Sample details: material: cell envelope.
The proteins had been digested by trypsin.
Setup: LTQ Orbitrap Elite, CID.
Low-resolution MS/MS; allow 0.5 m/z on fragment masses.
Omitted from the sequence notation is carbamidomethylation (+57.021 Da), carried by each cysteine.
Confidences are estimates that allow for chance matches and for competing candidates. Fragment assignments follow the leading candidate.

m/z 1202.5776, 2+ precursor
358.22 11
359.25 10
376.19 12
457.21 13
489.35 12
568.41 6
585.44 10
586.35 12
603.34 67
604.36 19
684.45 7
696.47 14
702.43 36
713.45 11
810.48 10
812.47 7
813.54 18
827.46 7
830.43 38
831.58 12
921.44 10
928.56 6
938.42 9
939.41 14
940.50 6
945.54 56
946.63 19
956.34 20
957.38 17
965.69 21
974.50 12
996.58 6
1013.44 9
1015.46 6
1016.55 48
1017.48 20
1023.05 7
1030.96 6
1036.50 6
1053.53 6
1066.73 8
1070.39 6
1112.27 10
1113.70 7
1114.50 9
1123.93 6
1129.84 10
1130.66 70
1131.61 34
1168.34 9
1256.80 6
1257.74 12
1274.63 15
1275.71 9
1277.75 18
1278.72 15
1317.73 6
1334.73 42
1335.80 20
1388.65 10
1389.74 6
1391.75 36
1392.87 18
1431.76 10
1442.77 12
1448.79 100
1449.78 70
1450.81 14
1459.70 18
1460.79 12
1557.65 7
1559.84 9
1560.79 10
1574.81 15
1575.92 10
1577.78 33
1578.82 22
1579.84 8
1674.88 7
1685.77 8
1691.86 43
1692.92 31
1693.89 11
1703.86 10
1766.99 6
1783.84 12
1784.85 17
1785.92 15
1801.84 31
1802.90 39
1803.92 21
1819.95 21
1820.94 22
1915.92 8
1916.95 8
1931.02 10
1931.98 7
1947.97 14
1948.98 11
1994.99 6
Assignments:
376.19 → y3
489.35 → y4
603.34 → y5
702.43 → y6
830.43 → y7
945.54 → y8
1016.55 → y9
1130.66 → y10
1277.75 → y11
1334.73 → y12
1391.75 → y13
1448.79 → y14
1577.78 → y15
1691.86 → y16
1819.95 → y17
1947.97 → y18
974.50 → y18^2
1030.96 → y19^2
1066.73 → y20^2
1123.93 → y21^2
457.21 → b5
713.45 → b7
827.46 → b8
956.34 → b9
1013.44 → b10
1070.39 → b11
1274.63 → b13
1388.65 → b14
1459.70 → b15
1574.81 → b16
1801.84 → b18
1915.92 → b19
358.22 → y3-H2O
586.35 → y5-NH3
684.45 → y6-H2O
812.47 → y7-H2O
813.54 → y7-NH3
1113.70 → y10-NH3
1317.73 → y12-NH3
1431.76 → y14-NH3
1802.90 → y17-NH3
568.41 → b6-NH3
810.48 → b8-NH3
938.42 → b9-H2O
939.41 → b9-NH3
996.58 → b10-NH3
1053.53 → b11-NH3
1256.80 → b13-H2O
1557.65 → b16-NH3
1685.77 → b17-NH3
1783.84 → b18-H2O
1784.85 → b18-NH3
585.44 → b6 or y5-H2O
696.47 → y13^2 or b7-NH3
604.36 → y5+i
831.58 → y7+i
940.50 → b9-NH3+i
946.63 → y8+i
1017.48 → y9+i
1131.61 → y10+i
1275.71 → b13+i
1278.72 → y11+i
1335.80 → y12+i
1389.74 → b14+i
1392.87 → y13+i
1449.78 → y14+i
1460.79 → b15+i
1575.92 → b16+i
1578.82 → y15+i
1692.92 → y16+i
1785.92 → b18-NH3+i
1803.92 → y17-NH3+i
1820.94 → y17+i
1916.95 → b19+i
1948.98 → y18+i
Suggested sequence: SANALQQNEGGGFNADQVNIQTK - 99%
Modified residues: none
Intensity explained: 86%
Cleavages seen: 19 of 22
Measured neutral mass: 2403.141 Da